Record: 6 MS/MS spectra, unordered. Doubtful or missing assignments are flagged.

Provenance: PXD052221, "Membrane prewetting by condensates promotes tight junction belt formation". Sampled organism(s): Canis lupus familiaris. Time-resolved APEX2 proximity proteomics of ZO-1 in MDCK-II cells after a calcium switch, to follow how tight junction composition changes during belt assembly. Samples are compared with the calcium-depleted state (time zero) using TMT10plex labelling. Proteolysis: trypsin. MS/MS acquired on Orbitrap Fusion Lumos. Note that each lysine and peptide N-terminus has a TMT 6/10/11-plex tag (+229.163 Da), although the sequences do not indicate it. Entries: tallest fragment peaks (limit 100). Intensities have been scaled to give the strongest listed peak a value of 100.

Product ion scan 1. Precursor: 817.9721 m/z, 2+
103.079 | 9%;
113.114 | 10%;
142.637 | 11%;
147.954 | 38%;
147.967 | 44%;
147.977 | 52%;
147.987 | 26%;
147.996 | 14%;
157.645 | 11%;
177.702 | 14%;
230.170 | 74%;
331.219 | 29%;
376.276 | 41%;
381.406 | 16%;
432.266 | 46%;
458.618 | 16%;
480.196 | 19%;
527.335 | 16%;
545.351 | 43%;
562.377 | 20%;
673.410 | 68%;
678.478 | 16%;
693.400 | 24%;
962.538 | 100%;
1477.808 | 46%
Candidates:
  TTLQPTASTEK: highly likely, 95%
Explained intensity: 55%; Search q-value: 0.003
Ion assignments: whole tag (230.17), b(1) (331.22), y(1) (376.28), b(2) (432.27), b(3)-H2O (527.34), b(3) (545.35), b(4) (673.41), y(4) (693.40), y(7) (962.54)

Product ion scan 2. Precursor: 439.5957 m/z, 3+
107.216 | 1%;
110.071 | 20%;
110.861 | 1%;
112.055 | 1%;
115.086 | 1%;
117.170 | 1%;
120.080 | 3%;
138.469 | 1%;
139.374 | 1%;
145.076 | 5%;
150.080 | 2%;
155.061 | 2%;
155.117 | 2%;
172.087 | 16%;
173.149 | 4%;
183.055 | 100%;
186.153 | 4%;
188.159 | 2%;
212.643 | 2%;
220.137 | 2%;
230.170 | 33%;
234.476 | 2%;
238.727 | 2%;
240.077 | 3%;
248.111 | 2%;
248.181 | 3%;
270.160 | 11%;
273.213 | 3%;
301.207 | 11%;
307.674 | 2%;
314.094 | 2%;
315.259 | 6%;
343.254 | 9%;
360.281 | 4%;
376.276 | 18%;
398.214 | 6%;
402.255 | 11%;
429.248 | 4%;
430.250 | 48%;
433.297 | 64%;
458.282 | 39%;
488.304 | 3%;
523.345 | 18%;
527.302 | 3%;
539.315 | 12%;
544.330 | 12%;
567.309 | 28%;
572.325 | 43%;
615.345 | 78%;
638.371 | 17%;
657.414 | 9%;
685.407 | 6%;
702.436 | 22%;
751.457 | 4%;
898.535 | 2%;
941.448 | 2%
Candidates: unidentified

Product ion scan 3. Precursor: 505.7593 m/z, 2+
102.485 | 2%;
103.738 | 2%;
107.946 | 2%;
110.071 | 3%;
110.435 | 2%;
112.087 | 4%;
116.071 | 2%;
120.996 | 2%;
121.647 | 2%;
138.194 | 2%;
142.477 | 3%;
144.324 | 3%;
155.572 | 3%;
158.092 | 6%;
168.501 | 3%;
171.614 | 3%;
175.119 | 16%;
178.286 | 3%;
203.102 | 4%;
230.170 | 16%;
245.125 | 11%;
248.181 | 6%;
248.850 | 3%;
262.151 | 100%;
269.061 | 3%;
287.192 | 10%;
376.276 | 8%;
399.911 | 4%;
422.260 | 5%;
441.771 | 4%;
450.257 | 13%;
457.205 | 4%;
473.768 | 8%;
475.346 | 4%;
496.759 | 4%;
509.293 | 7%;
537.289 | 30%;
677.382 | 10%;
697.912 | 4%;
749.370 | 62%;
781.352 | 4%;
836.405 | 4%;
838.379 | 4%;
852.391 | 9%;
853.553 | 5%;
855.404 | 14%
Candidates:
  GYSPDSR: about even, 60%
Ion assignments: imm(R-NH3) (112.09), y(1)-NH3 (158.09), y(1) (175.12), whole tag (230.17), y(2)-NH3 (245.13), y(2) (262.15), b(1) (287.19), a(2) (422.26), b(2) (450.26), y(4)-NH3 (457.21), prec-H2O^2 (496.76), a(3) (509.29), b(3) (537.29), b(5) (749.37), b(6) (836.41)

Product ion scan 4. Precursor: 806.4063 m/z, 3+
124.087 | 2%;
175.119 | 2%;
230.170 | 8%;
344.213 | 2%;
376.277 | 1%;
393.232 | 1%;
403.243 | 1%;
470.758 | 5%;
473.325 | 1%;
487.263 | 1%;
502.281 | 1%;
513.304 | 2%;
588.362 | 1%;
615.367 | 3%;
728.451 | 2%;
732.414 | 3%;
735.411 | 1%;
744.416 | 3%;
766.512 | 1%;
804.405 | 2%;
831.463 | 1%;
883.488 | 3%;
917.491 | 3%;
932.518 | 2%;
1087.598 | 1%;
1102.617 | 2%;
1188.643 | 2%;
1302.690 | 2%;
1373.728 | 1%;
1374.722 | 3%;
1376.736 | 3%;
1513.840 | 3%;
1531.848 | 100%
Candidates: unknown

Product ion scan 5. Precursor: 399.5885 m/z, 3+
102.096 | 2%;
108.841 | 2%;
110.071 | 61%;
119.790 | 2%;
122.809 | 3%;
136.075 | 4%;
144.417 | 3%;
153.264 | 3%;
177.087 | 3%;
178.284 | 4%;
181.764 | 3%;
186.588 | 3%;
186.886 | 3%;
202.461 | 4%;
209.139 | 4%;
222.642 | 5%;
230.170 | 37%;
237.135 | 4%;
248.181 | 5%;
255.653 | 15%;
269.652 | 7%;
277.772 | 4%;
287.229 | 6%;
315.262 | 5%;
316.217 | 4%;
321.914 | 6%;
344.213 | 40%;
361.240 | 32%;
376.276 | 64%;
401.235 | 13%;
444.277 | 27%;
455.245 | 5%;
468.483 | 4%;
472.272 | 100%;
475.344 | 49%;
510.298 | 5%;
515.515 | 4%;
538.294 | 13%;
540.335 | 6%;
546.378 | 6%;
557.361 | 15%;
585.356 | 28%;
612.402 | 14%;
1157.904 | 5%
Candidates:
  NGHLAVK: more likely than not, 70%
Ion assignments: imm(H) (110.07), whole tag (230.17), b(3)^2 (269.65), a(1) (316.22), b(1) (344.21), y(1) (376.28), b(2) (401.24), y(2) (475.34), a(3) (510.30), b(3) (538.29), y(3) (546.38)

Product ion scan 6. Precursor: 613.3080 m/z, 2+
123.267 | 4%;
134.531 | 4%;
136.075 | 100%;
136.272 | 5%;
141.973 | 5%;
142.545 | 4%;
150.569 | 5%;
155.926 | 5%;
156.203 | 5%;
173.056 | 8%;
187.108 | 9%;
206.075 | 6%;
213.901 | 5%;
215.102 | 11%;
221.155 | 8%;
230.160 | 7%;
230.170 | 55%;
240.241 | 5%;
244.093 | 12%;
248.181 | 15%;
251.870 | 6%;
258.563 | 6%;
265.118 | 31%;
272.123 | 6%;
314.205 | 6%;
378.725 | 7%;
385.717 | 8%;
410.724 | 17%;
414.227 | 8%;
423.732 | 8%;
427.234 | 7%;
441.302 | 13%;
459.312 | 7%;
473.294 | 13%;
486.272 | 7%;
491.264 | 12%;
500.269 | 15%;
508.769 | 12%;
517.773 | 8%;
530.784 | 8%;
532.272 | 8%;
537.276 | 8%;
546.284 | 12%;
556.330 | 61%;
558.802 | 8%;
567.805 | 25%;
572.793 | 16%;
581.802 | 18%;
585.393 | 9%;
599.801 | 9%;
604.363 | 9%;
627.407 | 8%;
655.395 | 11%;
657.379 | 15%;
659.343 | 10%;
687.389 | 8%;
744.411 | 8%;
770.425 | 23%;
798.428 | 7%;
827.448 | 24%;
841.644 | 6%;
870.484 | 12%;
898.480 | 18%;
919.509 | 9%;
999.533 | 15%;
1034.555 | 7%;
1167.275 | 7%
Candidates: unknown